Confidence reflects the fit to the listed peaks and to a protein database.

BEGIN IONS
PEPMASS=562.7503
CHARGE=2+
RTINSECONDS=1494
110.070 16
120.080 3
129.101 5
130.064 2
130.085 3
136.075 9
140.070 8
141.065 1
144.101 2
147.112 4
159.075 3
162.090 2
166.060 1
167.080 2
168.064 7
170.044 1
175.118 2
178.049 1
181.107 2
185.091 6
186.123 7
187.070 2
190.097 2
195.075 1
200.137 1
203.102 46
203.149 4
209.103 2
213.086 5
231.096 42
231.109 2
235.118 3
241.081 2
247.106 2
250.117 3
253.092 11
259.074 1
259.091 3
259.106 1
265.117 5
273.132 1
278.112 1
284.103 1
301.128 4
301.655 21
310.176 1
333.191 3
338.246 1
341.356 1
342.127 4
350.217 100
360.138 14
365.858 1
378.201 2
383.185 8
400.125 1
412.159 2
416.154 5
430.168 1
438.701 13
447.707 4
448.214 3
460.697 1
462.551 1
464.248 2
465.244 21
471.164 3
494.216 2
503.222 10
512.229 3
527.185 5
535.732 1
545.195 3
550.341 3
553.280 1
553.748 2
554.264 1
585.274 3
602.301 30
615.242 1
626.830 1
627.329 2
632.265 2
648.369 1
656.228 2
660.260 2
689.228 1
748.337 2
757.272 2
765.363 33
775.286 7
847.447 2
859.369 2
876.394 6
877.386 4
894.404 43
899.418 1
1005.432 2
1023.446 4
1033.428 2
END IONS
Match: TEEYHDFR[Dimethyl]
Reliability: 0.90
Molecular formula: C50H69N13O17
Precursor error: -6.6 ppm
Cleavages seen: 7 of 7
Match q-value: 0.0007
Protein match: sulfate adenylyltransferase (Fjoh_1503, A5FJT5)
Species: Flavobacterium johnsoniae
Measured neutral mass: 1123.486 Da
Annotation: y2 at 350.217 | a2 at 203.102 | y6 at 894.404 | b2 at 231.096 | y5 at 765.363 | y4 at 602.301 | y4²⁺ at 301.655 | y3 at 465.244 | Imm-H at 110.070 | b3 at 360.138 | y6-H2O²⁺ at 438.701 | internal HD at 253.092 | y7-H2O²⁺ at 503.222 | Imm-Y at 136.075 | y5²⁺ at 383.185 | y1-NH3 at 186.123 | b6 at 775.286 | y6-H2O at 876.394 | b2-H2O at 213.086 | internal YHD at 416.154 | y7 at 1023.446 | y6²⁺ at 447.707 | y1 at 203.149 | y6-NH3 at 877.386 | b3-H2O at 342.127 | internal YH at 301.128 | y4-NH3 at 585.274 | y2-NH3 at 333.191 | Imm-F at 120.080 | internal EYHD at 545.195 | y7²⁺ at 512.229 | y3-NH3 at 448.214 | internal EE at 259.091 | y5-NH3 at 748.337 | internal EYH-H2O at 412.159 | a5 at 632.265 | internal EE-H2O at 241.081 | parent-H2O²⁺ at 553.748 | b6-H2O at 757.272 | b5 at 660.260 | y7-H2O at 1005.432 | internal EYH at 430.168 | internal YH-CO at 273.132

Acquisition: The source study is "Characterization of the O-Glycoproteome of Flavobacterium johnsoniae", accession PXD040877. The sample was taken from Flavobacterium johnsoniae UW101. Conditions of this sample: strain: UW101; material: soluble fraction; extract: SDS-PAGE gel bands, trypsin digest. Cleavage enzyme: trypsin. MS/MS acquired on Orbitrap Fusion Lumos.